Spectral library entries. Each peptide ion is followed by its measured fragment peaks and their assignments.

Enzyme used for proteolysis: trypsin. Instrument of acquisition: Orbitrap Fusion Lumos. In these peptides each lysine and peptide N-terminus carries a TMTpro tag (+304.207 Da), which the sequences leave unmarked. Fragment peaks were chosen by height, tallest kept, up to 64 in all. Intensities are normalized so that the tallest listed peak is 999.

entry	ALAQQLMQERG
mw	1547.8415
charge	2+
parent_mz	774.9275
215.113;30 y2-NH3
226.818;203
230.170;69
232.140;70 y2
232.177;46
304.129;18
305.215;70 intact tag
323.225;17
344.719;35
348.256;40 a1
353.233;25
361.181;20 y3
376.252;139 b1
408.748;61
418.172;18
441.284;22
451.320;91
465.290;41
489.239;33 y4
489.333;90 b2
546.227;25
556.315;20
560.372;103 b3
576.369;23
582.363;24
588.377;30
620.282;28 y5
645.403;21
688.431;79 b4
733.362;45 y6
737.410;41 b10++
746.414;46
766.414;53 prec-NH3++
788.460;18
813.734;17
816.491;90 b5
861.423;55 y7
872.531;23
876.467;17
901.577;21 a6
929.573;70 b6
945.528;17
967.494;28
972.456;23 y8-NH3
979.567;18
980.904;32
981.240;65
981.580;21
989.482;71 y8
1060.509;116 y9
1080.590;21
1155.964;25
1173.604;112 y10
1244.641;74
1376.708;110
1386.704;89
1387.710;568
1389.711;881
1391.723;357
1393.728;999
1415.696;28
1418.708;61
1421.721;56
1422.729;73
$$$$
Confidence: very strong

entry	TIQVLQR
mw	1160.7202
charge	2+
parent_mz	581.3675
175.119;113 y1
226.815;55
226.831;38
230.170;39
233.186;10
242.149;35
268.141;14
269.125;18
286.150;39 y2-NH3
303.177;19 y2
305.215;10 intact tag
324.206;36
341.218;21 int. IQV
382.208;15
399.235;27 y3-NH3
406.262;51 b1
416.260;29 y3
515.329;20 y4
519.346;75 b2
559.355;21
572.362;18 prec-H2O++
573.345;11
591.357;14
619.411;12 a3
626.359;16 y5-NH3
643.388;22 y5
647.405;172 b3
704.437;11
718.480;25 a4
746.473;154 b4
756.471;50 y6
857.518;25
859.557;77 b5
932.564;62
962.586;17
983.562;29
985.563;20
987.596;28
989.584;95
999.594;29
1000.591;321
1002.591;224
1004.604;323
1006.609;999
1032.597;36
1034.600;65
$$$$
Confidence: very strong

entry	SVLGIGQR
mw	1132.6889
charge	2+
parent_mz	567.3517
226.811;43
226.827;135
227.820;11
230.171;53
232.177;17
249.188;31
269.125;31
286.151;17 y2-NH3
294.146;17
298.571;13
303.180;18 y2
305.213;59 intact tag
323.226;33
325.163;12
326.144;73
343.173;50 y3-NH3
360.200;19 y3
365.219;20
388.291;19
392.247;66 b1
414.193;16
414.251;12
451.321;85
452.252;21
463.322;29 a2
476.962;17
489.268;22
491.315;81 b2
509.344;16
513.279;31 y5-NH3
517.831;22
524.188;17
530.305;56 y5
545.304;20
558.306;18
558.351;36 prec-H2O++
604.400;102 b3
626.364;32 y6-NH3
643.391;42 y6
661.420;244 b4
711.333;13
742.460;56 y7
745.300;16
746.513;28 a5
774.504;76 b5
829.488;29
831.527;75 b6
886.513;23
904.534;70
960.574;51
961.555;97
972.559;414
974.560;342
976.570;554
978.577;999
1000.560;30
1003.567;34
1004.571;39
1006.581;49
1007.580;51
$$$$
Confidence: very strong